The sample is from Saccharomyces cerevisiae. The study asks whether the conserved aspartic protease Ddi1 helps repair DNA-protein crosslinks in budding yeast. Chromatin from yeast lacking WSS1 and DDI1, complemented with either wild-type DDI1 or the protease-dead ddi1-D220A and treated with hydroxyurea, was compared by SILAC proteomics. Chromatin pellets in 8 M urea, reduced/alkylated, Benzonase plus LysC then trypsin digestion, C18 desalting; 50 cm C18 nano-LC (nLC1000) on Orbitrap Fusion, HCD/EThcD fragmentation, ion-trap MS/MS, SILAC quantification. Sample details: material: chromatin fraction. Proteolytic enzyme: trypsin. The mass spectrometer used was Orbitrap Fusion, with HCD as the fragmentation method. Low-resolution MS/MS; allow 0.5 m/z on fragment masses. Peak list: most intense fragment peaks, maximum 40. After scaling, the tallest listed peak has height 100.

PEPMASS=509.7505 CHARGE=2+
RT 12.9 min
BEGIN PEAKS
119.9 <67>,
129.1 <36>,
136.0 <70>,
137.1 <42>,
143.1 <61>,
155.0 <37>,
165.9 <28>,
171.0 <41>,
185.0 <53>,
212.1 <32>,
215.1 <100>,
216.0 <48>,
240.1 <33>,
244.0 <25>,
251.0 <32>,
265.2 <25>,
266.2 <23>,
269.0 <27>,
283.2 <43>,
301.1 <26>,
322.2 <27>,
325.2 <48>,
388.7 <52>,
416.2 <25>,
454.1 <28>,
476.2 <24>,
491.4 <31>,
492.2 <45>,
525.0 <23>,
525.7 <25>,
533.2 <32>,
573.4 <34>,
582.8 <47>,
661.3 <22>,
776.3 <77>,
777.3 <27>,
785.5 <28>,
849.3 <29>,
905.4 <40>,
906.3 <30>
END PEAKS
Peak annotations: y1 +K(+8) (155.0), y2 +Q (283.2), y4 +SY (533.2), y5 +Q (661.3), y6 +D (776.3), y6^2 (388.7), y7 +E (905.4), y2-H2O (265.2), y5-H2O^2 (322.2), a2 (215.1), immonium Y (136.0), y6 iso1 (777.3)
Call: LEDQSYQK(+8)
Estimated confidence: firm
Chemical formula: C37[13C]6H67N9[15N]2O17
Calculated monoisotopic mass: 1017.4858 Da
Precursor error: +0.6 ppm
Explained intensity: 36%
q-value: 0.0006
Protein: Family of serine hydrolases 3 (FSH3, Q99369)
Location: 155-162
Taxon: Saccharomyces cerevisiae
Neutral mass: 1017.486 Da
Residues whose order the peaks leave open: S5-Y6